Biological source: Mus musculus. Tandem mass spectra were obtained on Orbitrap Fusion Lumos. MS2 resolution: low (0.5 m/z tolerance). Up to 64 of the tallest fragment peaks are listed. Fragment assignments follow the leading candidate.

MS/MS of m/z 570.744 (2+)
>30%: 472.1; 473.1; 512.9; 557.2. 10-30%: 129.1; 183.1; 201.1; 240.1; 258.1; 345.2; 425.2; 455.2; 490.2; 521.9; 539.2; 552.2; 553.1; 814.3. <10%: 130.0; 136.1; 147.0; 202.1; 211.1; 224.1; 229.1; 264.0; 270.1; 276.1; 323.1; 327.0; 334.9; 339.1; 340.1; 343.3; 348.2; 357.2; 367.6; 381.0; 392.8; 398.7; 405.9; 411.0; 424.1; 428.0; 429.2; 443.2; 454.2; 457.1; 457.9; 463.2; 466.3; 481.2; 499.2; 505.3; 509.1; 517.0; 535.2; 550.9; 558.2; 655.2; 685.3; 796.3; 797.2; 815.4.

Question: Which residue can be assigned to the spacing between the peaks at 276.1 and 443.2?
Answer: The gap comes to 167.1. The residue that fits is serine (S) with phosphorylation, residue mass 167.0.

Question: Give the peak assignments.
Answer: 129.1: y1-H2O | 147.0: y1 | 201.1: a2 | 211.1: b2-H2O | 229.1: b2 | 258.1: y2-H2O | 276.1: y2 | 345.2: y3-H3PO4 | 425.2: y3-H2O | 443.2: y3 | 521.9: parent-H3PO4++ | 557.2: y5-H3PO4 | 655.2: y5 | 685.3: y6-H3PO4 | 814.3: y7-H3PO4 | 815.4: y7-H3PO4 M+1

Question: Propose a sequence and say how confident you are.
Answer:
- EVEKPDS(ph)EK | 99%

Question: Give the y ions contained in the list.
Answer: y1, y2, y3 and y5.

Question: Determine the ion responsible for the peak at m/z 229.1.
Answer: The peak at m/z 229.1 comes from b2, that is, the first 2 residues (EV), charge 1+.

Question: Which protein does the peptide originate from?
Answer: Adenomatous polyposis coli protein (Apc, Q61315), residues 1551 to 1559.